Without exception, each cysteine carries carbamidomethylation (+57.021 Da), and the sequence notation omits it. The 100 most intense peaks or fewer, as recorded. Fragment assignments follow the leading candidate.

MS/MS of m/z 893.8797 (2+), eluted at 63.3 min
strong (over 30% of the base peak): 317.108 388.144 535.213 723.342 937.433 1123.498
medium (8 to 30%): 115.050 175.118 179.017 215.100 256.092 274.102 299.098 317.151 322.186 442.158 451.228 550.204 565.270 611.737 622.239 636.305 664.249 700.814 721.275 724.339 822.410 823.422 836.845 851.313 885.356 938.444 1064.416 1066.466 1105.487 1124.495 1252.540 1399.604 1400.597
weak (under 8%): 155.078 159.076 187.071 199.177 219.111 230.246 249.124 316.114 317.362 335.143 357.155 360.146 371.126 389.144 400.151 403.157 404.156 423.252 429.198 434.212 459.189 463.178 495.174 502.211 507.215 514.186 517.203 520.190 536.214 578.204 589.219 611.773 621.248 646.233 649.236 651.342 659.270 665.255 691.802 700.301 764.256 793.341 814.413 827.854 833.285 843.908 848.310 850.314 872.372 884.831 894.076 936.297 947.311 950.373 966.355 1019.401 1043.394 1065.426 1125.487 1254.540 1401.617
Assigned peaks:
| m/z | ion |
|---|---|
| 175.118 | y1 +R |
| 322.186 | y2 +F |
| 451.228 | y3 +E |
| 565.270 | y4 +N |
| 636.305 | y5 +A |
| 723.342 | y6 +S |
| 822.410 | y7 +V |
| 937.433 | y8 +D |
| 1066.466 | y9 +E |
| 1123.498 | y10 +G |
| 1252.540 | y11 +E |
| 1399.604 | y12 +F |
| 700.301 | y12^2 |
| 793.341 | y14^2 +DA |
| 836.845 | y15^2 +S |
| 115.050 | b1 +[+43.0058]-A |
| 317.108 | b3 +SD |
| 388.144 | b4 +A |
| 535.213 | b5 +F |
| 664.249 | b6 +E |
| 721.275 | b7 +G |
| 850.314 | b8 +E |
| 1064.416 | b10 +DV |
| 1105.487 | y10-H2O |
| 691.802 | y12-NH3^2 |
| 827.854 | y15-H2O^2 |
| 299.098 | b3-H2O |
| 517.203 | b5-H2O |
| 646.233 | b6-H2O |
| 507.215 | a5 |
| 885.356 | precursor-NH3^2 |
| 159.076 | int. SA |
| 187.071 | int. DA |
| 215.100 | int. DV |
| 219.111 | int. AF |
| 256.092 | int. SDA-H2O |
| 274.102 | int. SDA |
| 316.114 | int. EGE |
| 463.178 | int. DAFE |
| 389.144 | b4 13C |
| 536.214 | b5 13C |
| 665.255 | b6 13C |
| 724.339 | y6 13C |
| 938.444 | y8 13C |
| 1065.426 | b10 13C |
| 1124.495 | y10 13C |
| 1400.597 | y12 13C |
Proposed peptide: [+43.0058]-ASDAFEGEDVSANEFR (0.85)
Modifications: carbamylation on the N-terminus; Elemental formula: C74H107N21O31; Calculated monoisotopic mass: 1785.7442 Da; Mass error: +0.4 ppm; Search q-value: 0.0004; From protein: Poly(3-hydroxyalkanoate) polymerase subunit PhaE (phaE, I3R9Z3); Stretches of unproven order: none

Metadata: Organism of origin: Haloferax mediterranei ATCC 33500. Membrane pellet solubilised with Triton X-100, enriched by DEAE-Sepharose then Q-Sepharose; TCA precipitation, reduction, alkylation, trypsin in-solution digestion, C18 desalting; Agilent 1290 LC with AdvanceBio peptide mapping column, 6550 QTOF, positive ESI, Auto MS/MS top 20. Sample conditions: strain: R-4 (ATCC 33500); material: membrane fraction (detergent micelles); genotype: wild type; treatment: anaerobic with 50 mM nitrate (denitrifying); time: 6 days anaerobic incubation; medium: 20% salt water with 0.5% yeast extract; extract: Triton X-100 solubilised membrane proteins; method: reversed-phase peptide LC, positive ESI QTOF, Auto MS/MS. Proteins were digested with trypsin. MS2 fragmentation method: CID.